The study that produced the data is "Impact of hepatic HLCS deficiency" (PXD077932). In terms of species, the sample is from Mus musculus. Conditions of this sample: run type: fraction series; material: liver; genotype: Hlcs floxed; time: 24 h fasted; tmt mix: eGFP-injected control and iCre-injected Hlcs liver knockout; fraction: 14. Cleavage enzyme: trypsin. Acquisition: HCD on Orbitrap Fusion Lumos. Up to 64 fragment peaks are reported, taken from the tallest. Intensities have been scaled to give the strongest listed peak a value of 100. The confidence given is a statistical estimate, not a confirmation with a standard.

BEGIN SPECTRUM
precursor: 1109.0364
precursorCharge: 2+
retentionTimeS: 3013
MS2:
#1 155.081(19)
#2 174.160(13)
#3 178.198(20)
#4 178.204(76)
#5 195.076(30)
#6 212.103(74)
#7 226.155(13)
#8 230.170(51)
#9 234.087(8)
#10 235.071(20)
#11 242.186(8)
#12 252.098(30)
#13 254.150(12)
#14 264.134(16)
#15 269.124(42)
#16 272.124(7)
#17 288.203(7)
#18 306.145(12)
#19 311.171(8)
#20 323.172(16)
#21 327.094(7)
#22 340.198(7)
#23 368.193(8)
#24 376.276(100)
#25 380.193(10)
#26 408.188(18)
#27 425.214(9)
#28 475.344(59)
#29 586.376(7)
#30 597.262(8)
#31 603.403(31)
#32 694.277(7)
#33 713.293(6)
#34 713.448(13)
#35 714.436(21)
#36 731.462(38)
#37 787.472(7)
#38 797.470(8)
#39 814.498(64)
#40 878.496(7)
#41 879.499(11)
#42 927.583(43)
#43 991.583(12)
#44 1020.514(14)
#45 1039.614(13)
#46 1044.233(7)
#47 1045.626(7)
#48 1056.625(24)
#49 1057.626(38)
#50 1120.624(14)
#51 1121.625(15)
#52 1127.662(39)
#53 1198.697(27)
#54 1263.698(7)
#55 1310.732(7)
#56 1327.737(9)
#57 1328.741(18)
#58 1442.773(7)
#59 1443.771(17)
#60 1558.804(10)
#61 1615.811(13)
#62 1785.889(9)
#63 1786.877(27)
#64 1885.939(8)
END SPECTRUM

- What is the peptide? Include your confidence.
  NPGVGNGDDEAAELM(+15.99)QQVK(+229.16) - very strong

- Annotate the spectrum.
  376.276 y1+
475.344 y2+
603.403 y3+
731.462 y4+
878.496 y5+
991.583 y6+
1120.624 y7+
212.103 b2+
269.124 b3+
368.193 b4+
425.214 b5+
586.376 y3-NH3+
713.448 y4-H2O+
714.436 y4-NH3+
814.498 y5-CH4SO+
927.583 y6-CH4SO+
1056.625 y7-CH4SO+
1127.662 y8-CH4SO+
1198.697 y9-CH4SO+
1327.737 y10-CH4SO+
1442.773 y11-CH4SO+
1785.889 y15-CH4SO+
195.076 b2-NH3+
252.098 b3-NH3+
408.188 b5-NH3+
694.277 b8-NH3+
340.198 a4+
254.150 int. PGV
272.124 int. EAA
311.171 int. PGVG
230.170 whole tag
1121.625 y7+ M+1

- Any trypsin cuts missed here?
  No, none.